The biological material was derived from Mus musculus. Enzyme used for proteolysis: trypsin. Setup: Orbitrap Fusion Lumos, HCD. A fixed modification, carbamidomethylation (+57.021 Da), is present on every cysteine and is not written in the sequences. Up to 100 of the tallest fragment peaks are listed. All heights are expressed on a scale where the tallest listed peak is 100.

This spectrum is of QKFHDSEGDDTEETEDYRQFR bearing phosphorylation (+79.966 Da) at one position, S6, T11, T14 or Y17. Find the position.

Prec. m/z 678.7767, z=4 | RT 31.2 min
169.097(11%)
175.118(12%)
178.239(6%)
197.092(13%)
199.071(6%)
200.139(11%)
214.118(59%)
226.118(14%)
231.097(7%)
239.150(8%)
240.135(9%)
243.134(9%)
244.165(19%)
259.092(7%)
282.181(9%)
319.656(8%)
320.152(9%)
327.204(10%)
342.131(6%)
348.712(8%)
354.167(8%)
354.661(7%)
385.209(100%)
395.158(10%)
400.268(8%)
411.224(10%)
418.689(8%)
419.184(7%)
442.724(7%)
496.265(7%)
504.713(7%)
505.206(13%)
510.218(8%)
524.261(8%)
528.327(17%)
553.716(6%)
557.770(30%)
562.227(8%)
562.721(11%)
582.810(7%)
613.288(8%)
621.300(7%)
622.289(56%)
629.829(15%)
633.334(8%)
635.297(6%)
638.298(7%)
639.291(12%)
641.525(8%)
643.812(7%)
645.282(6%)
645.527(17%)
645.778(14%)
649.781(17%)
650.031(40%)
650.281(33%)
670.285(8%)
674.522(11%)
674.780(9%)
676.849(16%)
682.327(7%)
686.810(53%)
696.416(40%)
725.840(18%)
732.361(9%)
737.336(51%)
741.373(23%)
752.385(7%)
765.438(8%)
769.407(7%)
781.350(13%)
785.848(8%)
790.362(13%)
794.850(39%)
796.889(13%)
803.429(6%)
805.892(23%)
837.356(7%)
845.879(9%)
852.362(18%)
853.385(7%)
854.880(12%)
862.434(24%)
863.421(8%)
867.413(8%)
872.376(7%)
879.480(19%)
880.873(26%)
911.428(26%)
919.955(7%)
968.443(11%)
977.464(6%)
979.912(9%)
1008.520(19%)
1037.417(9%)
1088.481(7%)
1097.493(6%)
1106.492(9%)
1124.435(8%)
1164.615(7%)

The modification is on S6: QKFHDS[+79.9663]EGDDTEETEDYRQFR. What is seen for y11++ at 737.336, y12++ at 794.850 and y14++ at 880.873 fits S6 and does not fit T11. Compatible with y9++ at 622.289, y10++ at 686.810 and y11++ at 737.336: S6. Not compatible: T14. It is S6, and not Y17, that fits y5++ at 385.209, y9++ at 622.289 and y10++ at 686.810.

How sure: high
Fragment assignments: 175.118 y1+ | 769.407 y5+ | 385.209 y5++ | 442.724 y6++ | 557.770 y8++ | 622.289 y9++ | 686.810 y10++ | 737.336 y11++ | 794.850 y12++ | 852.362 y13++ | 880.873 y14++ | 752.385 y5-NH3+ | 867.413 y6-NH3+ | 1097.493 y8-NH3+ | 613.288 y9-H2O++ | 785.848 y12-H2O++ | 979.912 y16-H3PO4++ | 1037.417 y17-H3PO4++ | 239.150 b2-H2O+ | 240.135 b2-NH3+ | 524.261 b4-NH3+ | 639.291 b5-NH3+ | 319.656 b5-H2O++ | 320.152 b5-NH3++ | 674.522 prec-NH3++++